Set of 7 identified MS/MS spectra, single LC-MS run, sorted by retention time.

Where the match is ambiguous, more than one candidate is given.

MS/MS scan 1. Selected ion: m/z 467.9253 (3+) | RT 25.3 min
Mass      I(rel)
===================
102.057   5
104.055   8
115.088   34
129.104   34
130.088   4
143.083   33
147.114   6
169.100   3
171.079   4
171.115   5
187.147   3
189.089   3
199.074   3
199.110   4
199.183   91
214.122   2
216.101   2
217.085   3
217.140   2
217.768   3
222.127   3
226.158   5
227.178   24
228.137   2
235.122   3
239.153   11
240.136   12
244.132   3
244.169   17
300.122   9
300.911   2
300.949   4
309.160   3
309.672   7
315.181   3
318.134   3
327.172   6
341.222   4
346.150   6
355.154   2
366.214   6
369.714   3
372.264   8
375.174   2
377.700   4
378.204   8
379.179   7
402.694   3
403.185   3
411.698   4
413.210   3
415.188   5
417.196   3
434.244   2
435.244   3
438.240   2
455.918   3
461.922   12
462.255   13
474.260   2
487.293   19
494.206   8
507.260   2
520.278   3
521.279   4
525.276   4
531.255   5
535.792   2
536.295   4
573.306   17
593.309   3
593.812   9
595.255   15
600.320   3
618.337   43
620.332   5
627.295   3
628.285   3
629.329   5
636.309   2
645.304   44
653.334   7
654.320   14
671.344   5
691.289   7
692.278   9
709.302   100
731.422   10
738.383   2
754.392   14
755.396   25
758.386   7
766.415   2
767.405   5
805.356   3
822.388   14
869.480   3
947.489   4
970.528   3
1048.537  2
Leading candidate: QKPTSEIMDKPK, 99%
Theoretical neutral mass: 1400.7334 Da | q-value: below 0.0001
Interpreted peaks:
y5 618.337
y1-18 129.104
y4 487.293
y10^2+ 573.306
y2 244.169
b6-17 654.320
p-18^3+ isotope 462.255
p-18^3+ 461.922
b2-17 240.136
b2-18 239.153
y6 731.422
TSE-18 internal 300.122
immonium M 104.055
y3 372.264
y5^2+ 309.672
b6-18 653.334
y1 147.114
b6-18^2+ 327.172
y6^2+ 366.214
PTSE internal 415.188
b6 671.344
y2-18 226.158
b7-17 767.405
immonium E 102.057
y8 947.489
b5-17 525.276
y1-17 130.088
b3-17^2+ 169.100
TSE internal 318.134
y5-18 600.320
MDK internal 375.174
b4-17 438.240
y9 1048.537
b4^2+ 228.137
b7-18 766.415

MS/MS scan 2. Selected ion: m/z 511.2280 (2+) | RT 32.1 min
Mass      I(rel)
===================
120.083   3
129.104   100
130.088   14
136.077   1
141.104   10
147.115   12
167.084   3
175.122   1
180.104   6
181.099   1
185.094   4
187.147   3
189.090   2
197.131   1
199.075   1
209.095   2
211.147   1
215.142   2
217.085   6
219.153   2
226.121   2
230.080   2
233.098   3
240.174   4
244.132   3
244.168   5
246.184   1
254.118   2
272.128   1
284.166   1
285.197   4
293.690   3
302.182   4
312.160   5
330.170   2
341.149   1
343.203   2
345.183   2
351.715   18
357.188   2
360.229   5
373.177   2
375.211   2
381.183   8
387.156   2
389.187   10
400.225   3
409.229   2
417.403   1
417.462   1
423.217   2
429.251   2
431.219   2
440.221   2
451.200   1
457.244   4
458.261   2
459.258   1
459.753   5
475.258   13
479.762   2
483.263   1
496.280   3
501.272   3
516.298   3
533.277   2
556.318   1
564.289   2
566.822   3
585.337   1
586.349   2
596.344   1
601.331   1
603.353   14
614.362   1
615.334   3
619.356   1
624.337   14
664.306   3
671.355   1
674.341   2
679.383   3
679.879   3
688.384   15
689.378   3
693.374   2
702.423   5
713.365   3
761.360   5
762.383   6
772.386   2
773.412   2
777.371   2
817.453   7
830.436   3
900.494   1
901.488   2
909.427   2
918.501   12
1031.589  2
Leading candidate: EMPSSDMPK, 90%
Theoretical neutral mass: 1020.4256 Da | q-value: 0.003
Interpreted peaks:
y1-18 129.104
y1-17 130.088
y1 147.115
y7^2+ 381.183
y7 761.360
y2 244.168
y6 664.306
a2 233.098
y3 375.211

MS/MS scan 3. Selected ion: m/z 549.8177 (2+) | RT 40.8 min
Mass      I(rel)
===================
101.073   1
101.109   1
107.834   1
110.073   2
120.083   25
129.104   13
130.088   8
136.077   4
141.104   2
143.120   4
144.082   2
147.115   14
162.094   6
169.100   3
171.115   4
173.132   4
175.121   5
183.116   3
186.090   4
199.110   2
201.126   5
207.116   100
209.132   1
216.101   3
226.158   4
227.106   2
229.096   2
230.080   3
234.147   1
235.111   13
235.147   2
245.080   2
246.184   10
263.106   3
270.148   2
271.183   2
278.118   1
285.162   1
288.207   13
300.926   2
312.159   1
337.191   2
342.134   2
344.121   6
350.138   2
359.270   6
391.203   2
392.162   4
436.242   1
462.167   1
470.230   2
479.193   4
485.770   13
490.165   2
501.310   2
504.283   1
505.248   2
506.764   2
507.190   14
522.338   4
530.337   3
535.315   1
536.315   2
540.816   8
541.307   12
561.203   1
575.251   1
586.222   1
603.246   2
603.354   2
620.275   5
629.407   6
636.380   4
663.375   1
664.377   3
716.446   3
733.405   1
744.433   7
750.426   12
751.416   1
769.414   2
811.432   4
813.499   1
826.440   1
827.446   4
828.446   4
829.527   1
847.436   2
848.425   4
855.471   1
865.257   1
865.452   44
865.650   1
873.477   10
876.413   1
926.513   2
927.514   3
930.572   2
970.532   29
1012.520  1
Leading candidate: KPEDVLEIR, 99%
Theoretical neutral mass: 1097.6081 Da | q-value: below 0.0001
Interpreted peaks:
y8 970.532
y8^2+ 485.770
y2 288.207
p-17^2+ 541.307
y7 873.477
p-18^2+ 540.816
y6 744.433
y5 629.407
y1 175.121
b2 226.158
b7 811.432
y4 530.337
b6-18 664.377
b4 470.230
b4-17^2+ 227.106
PED internal 342.134
b3-18 337.191
y2-17 271.183
b2-17 209.132
a1 101.109
y7-18 855.471
Probable co-eluting peptide: SFDNNYIVK (2+), giving y1 147.115, b2 235.111, y2 246.184, b3 350.138, y3 359.270, y4 522.338, y5 636.380, y6 750.426, y7 865.452, y8 1012.520

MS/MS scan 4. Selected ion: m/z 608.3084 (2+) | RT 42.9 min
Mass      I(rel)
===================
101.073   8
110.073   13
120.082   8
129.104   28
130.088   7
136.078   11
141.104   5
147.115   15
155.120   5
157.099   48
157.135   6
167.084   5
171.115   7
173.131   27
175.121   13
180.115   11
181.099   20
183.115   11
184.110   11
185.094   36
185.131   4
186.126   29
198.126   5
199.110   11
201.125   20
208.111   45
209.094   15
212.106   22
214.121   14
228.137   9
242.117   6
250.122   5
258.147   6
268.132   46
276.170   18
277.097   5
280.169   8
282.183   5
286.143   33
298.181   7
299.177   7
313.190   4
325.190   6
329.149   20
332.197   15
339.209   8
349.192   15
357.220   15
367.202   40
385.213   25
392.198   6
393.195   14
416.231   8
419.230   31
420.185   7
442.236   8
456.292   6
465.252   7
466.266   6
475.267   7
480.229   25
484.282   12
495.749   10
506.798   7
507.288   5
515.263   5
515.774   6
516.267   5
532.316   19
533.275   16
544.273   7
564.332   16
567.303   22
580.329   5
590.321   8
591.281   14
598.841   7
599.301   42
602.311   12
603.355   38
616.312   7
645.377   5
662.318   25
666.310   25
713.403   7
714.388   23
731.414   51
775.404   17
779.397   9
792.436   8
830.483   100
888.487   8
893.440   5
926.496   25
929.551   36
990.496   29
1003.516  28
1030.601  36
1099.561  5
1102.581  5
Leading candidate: QPPNLWSM[Oxidation]AR, 99%
Theoretical neutral mass: 1214.5866 Da | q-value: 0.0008
Interpreted peaks:
b2-18 208.111
p-18^2+ 599.301
y8 990.496
y8-64 926.496
y4 480.229
y5 666.310
b5-17 533.275
b2-17 209.094
y3 393.195
y1 175.121
y5-64 602.311
y8^2+ 495.749
y6 779.397
y4-64 416.231
a1 101.073
y9^2+ 544.273
y7 893.440
a2 198.126
Probable co-eluting peptide: SPTVVQALSGQK (2+), giving y1 147.115, b2 185.094, b3 286.143, y3 332.197, b4 385.213, y4 419.230, b5 484.282, y5 532.316, y6 603.355, y7 731.414, y8 830.483, y9 929.551, y10 1030.601

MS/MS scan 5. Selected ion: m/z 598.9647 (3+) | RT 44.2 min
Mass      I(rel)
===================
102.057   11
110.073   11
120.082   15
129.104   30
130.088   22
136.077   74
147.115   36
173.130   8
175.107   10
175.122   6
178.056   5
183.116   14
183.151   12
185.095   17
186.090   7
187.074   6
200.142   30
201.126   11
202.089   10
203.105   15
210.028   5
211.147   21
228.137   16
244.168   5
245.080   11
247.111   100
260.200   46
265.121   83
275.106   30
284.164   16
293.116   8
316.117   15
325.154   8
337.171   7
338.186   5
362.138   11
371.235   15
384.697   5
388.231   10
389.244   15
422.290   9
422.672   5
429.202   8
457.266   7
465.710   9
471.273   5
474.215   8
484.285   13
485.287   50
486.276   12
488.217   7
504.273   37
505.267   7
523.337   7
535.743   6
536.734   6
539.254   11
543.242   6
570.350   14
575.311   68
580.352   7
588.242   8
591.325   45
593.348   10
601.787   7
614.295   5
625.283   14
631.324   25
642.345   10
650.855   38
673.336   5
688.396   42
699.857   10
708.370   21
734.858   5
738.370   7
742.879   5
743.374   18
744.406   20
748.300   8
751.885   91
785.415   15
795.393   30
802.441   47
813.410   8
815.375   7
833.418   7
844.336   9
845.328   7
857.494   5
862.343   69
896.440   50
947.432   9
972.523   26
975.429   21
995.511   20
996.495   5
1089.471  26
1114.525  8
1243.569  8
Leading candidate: EYSDDRNINLADELK, 99%
Theoretical neutral mass: 1793.8432 Da | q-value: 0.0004
Interpreted peaks:
y13^2+ 751.885
a2 265.121
immonium Y 136.077
b7-18 862.343
y5 575.311
y7 802.441
y2 260.200
y6 688.396
y11^2+ 650.855
y4 504.273
y1 147.115
b2-18 275.106
y1-18 129.104
NI-28 internal 200.142
b9-18 1089.471
y1-17 130.088
y12^2+ 708.370
b8-18 975.429
y13-17^2+ 743.374
NI internal 228.137
y7-17 785.415
y3 389.244
y3-18 371.235
ADE internal 316.117
a1 102.057
b3-18 362.138
DE internal 245.080
y11-17^2+ 642.345
y12-17^2+ 699.857
b6-18 748.300
b2 293.116
LADE internal 429.202
y14^2+ 833.418
b10-18^2+ 601.787
b8-18^2+ 488.217
AD internal 187.074
y13-18^2+ 742.879

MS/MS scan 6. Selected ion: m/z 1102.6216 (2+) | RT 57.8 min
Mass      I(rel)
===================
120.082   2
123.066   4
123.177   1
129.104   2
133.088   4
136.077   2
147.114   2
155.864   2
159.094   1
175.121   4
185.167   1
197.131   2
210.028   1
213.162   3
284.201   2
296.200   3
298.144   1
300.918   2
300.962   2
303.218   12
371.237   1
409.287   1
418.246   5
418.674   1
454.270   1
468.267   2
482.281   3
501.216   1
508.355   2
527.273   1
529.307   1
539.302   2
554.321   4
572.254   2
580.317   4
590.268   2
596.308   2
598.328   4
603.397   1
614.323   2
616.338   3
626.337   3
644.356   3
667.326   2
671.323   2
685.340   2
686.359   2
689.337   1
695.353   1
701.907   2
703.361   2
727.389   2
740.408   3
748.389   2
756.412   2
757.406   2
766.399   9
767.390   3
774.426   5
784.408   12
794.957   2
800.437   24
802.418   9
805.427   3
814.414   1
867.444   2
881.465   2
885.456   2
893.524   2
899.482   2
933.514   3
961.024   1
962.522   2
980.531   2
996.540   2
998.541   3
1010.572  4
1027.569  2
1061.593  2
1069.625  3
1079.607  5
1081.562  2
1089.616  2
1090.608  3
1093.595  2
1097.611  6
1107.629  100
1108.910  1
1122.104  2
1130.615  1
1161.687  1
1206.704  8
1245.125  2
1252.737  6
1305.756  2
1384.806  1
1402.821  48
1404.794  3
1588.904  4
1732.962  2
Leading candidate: LVASTGSWPVVPPIPGIDDKR, 99%
Theoretical neutral mass: 2203.2001 Da | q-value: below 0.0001
Interpreted peaks:
y10 1107.629
y13 1402.821
y7 800.437
b8-18 784.408
y2 303.218
b8 802.418
y11 1206.704
b11 1097.611
b11-18 1079.607
y3 418.246
a8 774.426
b7-18 598.328
y14 1588.904
y9 1010.572
y1 175.121
y10^2+ 554.321
b7 616.338
b14 1404.794
PVV internal 296.200
b10 998.541
b2 213.162
y10-17 1090.608
WPVV internal 482.281
y10-18 1089.616
y12 1305.756
b9-18 881.465
b10-18 980.531
y6-17 686.359
b3 284.201
PV internal 197.131
y19^2+ 996.540
y14^2+ 794.957
y13^2+ 701.907
b9 899.482
y16 1732.962
b6 529.307
y18^2+ 961.024
immonium W 159.094
a2 185.167
PVVPPI internal 603.397
y13-18 1384.806
b4 371.237
b5-18 454.270

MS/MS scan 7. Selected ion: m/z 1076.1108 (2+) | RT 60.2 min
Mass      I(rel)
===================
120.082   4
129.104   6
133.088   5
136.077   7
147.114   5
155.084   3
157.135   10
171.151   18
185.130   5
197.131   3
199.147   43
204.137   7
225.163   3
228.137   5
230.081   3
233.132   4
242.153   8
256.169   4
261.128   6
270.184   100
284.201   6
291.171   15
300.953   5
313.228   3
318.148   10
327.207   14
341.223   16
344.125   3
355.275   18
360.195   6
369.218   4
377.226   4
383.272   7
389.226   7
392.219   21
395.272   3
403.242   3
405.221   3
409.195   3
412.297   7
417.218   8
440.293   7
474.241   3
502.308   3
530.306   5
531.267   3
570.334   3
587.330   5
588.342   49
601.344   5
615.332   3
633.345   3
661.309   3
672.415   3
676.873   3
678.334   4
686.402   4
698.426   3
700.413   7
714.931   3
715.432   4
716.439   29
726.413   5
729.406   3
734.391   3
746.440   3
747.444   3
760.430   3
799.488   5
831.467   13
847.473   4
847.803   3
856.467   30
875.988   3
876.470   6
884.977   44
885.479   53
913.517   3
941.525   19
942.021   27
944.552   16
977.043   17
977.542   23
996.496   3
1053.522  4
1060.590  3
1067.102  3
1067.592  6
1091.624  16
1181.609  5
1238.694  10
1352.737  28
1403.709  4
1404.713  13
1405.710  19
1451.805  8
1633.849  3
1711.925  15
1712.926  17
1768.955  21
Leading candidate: VVAIGPYVNFFLDKPVTSGK, 99%
Theoretical neutral mass: 2150.1776 Da | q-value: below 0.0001
Interpreted peaks:
b3 270.184
y16^2+ isotope 885.479
y6 588.342
y16^2+ 884.977
b2 199.147
y15^2+ 856.467
y7 716.439
y12 1352.737
y17^2+ isotope 942.021
y18^2+ isotope 977.542
y4 392.219
y16 1768.955
y17^2+ 941.525
a4 355.275
a2 171.151
y15 isotope 1712.926
y18^2+ 977.043
VAIG internal 341.223
y9 944.552
y10 1091.624
y15 1711.925
y3 291.171
y8 831.467
y11 1238.694
GPY internal 318.148
AI-28 internal 157.135
y13 1451.805
GPYV internal 417.218
AIG internal 242.153
b4 383.272
a5 412.297
y2 204.137
b7 700.413
b5 440.293
immonium Y 136.077
y1-18 129.104
PY internal 261.128
VAI internal 284.201
p-17^2+ 1067.592
y16-17^2+ 876.470
PYV internal 360.195
AI internal 185.130
y1 147.114
b8 799.488
y13^2+ 726.413
immonium F 120.082
PY-28 internal 233.132
p-18^2+ 1067.102
PYVN internal 474.241
b10 1060.590
y6-18 570.334
a7 672.415
GP internal 155.084
NFF internal 409.195
PV internal 197.131
y12^2+ 676.873
y7-18 698.426

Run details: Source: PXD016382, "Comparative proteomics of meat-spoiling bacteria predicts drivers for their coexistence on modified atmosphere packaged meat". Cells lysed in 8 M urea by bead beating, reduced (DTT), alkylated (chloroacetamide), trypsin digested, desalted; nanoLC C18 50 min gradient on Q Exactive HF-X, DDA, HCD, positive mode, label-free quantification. Experimental condition: material: bacterial cells; medium: meat simulation medium; time: exponential growth phase. The proteins were cleaved with trypsin. Which instrument and fragmentation? Q Exactive HF-X and HCD.